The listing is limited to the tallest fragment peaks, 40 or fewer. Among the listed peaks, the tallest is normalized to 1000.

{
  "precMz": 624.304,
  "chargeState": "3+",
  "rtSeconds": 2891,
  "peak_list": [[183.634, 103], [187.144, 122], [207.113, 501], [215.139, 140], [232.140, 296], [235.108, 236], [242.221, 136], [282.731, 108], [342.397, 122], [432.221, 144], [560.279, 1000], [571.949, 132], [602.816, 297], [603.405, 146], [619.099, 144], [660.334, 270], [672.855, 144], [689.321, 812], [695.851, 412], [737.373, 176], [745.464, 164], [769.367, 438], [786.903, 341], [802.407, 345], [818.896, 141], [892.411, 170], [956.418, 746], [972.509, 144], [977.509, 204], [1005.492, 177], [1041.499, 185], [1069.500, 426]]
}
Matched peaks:
* 232.140 = y2 +GR
* 432.221 = y4 +AE
* 560.279 = y6 +GA
* 689.321 = y7 +E
* 802.407 = y8 +I
* 972.509 = y10 +GI
* 660.334 = y13++ +D(na)IP
* 695.851 = y14++ +A
* 769.367 = y15++ +M(ox)
* 818.896 = y16++ +V
* 235.108 = b2 +SF
* 956.418 = b9
* 1069.500 = b10 +I
* 737.373 = y15-CH4SO++
* 786.903 = y16-CH4SO++
* 207.113 = a2
* 1041.499 = a10
Peptide candidates:
  SFVM(ox)ADIPGIIEGAAEGR and a sodium ion in place of a proton (+21.982 Da), position not fixed by the fragments (prob. 0.75)
  SFVMADIP(ox)GIIEGAAEGR with a sodium ion in place of a proton (+21.982 Da) (unlocalised) (prob. 0.15)
Species: Chlorobaculum tepidum | Observed mass: 1869.890 Da

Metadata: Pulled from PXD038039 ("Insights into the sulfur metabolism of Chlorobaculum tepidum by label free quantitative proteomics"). Sample: Chlorobaculum tepidum TLS. Experimental condition: material: extracellular sulfur globules; time: 40 hours post incubation. The proteins had been digested by trypsin. Spectra were acquired by HCD fragmentation.